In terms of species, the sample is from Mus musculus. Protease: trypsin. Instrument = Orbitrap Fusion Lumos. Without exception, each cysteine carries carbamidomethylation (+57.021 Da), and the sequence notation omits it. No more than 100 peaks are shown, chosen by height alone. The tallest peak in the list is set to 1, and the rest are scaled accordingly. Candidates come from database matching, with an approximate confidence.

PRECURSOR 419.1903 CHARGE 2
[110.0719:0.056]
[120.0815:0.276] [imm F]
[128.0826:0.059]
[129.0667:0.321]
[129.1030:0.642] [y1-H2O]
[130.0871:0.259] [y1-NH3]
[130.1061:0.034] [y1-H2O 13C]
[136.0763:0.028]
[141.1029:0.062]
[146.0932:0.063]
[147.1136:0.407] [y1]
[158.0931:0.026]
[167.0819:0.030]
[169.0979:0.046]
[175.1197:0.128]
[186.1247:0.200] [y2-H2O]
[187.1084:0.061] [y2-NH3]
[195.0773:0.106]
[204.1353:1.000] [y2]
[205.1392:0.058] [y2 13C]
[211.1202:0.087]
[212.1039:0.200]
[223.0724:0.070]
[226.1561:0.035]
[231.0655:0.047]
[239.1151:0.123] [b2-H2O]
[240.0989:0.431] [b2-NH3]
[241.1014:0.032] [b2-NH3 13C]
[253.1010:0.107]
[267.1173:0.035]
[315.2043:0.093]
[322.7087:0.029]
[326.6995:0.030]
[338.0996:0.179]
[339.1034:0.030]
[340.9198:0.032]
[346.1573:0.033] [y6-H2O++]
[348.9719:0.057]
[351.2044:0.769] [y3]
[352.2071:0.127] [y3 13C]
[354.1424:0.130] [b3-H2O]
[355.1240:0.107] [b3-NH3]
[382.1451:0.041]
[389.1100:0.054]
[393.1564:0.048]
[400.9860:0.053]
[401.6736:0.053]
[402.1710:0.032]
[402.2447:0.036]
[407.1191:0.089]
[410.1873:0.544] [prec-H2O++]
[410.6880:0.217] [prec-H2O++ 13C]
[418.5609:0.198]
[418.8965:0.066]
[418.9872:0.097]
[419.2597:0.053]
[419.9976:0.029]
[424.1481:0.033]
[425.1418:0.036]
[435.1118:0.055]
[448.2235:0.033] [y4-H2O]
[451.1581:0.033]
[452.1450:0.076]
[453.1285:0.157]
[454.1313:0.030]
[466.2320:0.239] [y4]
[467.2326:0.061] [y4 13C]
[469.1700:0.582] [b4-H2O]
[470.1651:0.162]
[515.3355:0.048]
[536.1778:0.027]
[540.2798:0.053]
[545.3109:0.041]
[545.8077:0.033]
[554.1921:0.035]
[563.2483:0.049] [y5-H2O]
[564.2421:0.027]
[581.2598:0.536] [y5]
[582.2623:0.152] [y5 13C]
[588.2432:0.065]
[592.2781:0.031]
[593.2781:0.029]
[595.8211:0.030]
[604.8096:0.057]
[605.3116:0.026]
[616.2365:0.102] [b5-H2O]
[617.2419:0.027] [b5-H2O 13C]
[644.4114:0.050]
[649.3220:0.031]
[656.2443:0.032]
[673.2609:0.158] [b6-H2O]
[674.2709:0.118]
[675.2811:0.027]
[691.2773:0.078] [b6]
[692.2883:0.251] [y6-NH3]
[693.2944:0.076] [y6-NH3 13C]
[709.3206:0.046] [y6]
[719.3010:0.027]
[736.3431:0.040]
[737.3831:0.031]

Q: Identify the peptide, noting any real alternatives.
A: QQDDFGK
Confidence: 99%
Could also be: nothing close

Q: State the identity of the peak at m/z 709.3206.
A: At m/z 709.3206: y6, corresponding to the last 6 residues (QDDFGK), charge 1+.

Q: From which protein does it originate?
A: Serotransferrin (TF, Q29443, Bos taurus), residues 630 to 636.

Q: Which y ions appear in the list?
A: y1, y2, y3, y4, y5 and y6.